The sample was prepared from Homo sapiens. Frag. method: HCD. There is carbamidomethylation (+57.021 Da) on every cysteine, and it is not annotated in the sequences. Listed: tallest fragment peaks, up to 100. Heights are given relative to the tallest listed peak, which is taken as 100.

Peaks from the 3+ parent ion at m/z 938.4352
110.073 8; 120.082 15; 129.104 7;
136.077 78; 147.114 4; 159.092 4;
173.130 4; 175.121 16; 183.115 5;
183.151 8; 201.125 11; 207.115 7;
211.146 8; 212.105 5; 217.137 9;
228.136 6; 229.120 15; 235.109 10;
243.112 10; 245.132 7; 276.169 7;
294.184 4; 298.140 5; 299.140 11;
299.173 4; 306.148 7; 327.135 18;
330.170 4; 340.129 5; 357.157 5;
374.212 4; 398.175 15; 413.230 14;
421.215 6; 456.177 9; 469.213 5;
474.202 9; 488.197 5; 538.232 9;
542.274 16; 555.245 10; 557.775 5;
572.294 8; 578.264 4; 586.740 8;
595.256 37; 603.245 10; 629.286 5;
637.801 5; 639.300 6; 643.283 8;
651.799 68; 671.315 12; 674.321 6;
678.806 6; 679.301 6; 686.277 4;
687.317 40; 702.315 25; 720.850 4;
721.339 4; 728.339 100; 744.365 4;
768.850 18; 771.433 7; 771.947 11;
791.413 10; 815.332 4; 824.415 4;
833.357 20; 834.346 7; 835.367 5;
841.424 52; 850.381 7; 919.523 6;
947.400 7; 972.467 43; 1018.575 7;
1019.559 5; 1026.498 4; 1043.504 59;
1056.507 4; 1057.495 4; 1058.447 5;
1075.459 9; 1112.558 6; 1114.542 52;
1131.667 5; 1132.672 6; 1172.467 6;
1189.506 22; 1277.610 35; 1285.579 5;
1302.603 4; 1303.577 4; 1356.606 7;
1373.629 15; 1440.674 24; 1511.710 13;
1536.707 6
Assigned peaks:
y(1) 175.121
y(2) 276.169
y(3) 413.230
y(4) 542.274
y(5) 671.315
y(6) 728.339
y(7) 841.424
y(7)++ 421.215
y(8) 972.467
y(9) 1043.504
y(10) 1114.542
y(10)++ 557.775
y(11) 1277.610
y(12) 1440.674
y(13) 1511.710
b(2) 245.132
b(4) 474.202
b(5) 603.245
b(6) 702.315
b(7) 833.357
b(8) 947.400
b(9) 1075.459
b(10) 1189.506
b(11) 1302.603
b(12) 1373.629
b(13) 1536.707
b(12)-NH3 1356.606
a(2) 217.137
a(6) 674.321
int. EV-CO 201.125
int. AY-CO 207.115
int. NL 228.136
int. EV 229.120
int. AY 235.109
int. NQ 243.112
int. YY-CO 299.140
int. NLA 299.173
int. YAA 306.148
int. YY 327.135
int. NQN 357.157
int. AYY 398.175
int. AYYA 469.213
int. MNQN 488.197
H immonium 110.073
F immonium 120.082
Y immonium 136.077
Top hit: PFNDEVMNQNLAYYAAMLGEEHTR 0.50; else FPNDEVMNQNLAYYAAMLGEEHTR 0.20